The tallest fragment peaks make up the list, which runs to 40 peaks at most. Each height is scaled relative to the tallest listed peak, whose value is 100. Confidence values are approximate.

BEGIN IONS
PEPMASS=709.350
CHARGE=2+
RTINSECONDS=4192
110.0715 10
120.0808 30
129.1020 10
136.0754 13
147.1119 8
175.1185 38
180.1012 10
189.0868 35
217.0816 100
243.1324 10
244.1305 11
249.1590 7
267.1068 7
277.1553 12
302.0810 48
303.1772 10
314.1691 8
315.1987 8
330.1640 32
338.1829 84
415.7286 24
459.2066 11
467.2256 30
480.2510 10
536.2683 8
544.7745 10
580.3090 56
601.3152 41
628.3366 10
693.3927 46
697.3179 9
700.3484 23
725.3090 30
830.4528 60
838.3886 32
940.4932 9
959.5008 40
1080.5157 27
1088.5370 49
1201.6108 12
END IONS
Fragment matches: 175.1185 = y1, 338.1829 = y2, 467.2256 = y3, 580.3090 = y4, 693.3927 = y5, 830.4528 = y6, 415.7286 = y6++, 959.5008 = y7, 480.2510 = y7++, 1088.5370 = y8, 544.7745 = y8++, 1201.6108 = y9, 601.3152 = y9++, 217.0816 = b2, 330.1640 = b3, 459.2066 = b4, 725.3090 = b6, 838.3886 = b7, 1080.5157 = b9, 189.0868 = a2, 697.3179 = a6, 700.3484 = p-H2O++, 243.1324 = int EL, 267.1068 = int EH, 110.0715 = imm(H), 136.0754 = imm(Y)
Likeliest peptide: SELEEHILEYR
Posterior probability: 0.99
Runners-up: n/a
Chemical formula: C62H96N16O22
Calculated mass: 1416.6885 Da
Cleavages seen: 9 of 10
Protein match: Universal stress protein UspA (BSQ49_10325, A0A3S6QR11)
Residues: 64-74
Species: Liquorilactobacillus hordei
Order not fixed by the main ion series: S1-E2

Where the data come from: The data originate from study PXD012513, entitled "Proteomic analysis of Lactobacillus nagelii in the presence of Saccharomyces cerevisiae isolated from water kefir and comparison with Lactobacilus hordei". Digestion: trypsin. Instrument: Q Exactive HF (fragmentation by HCD).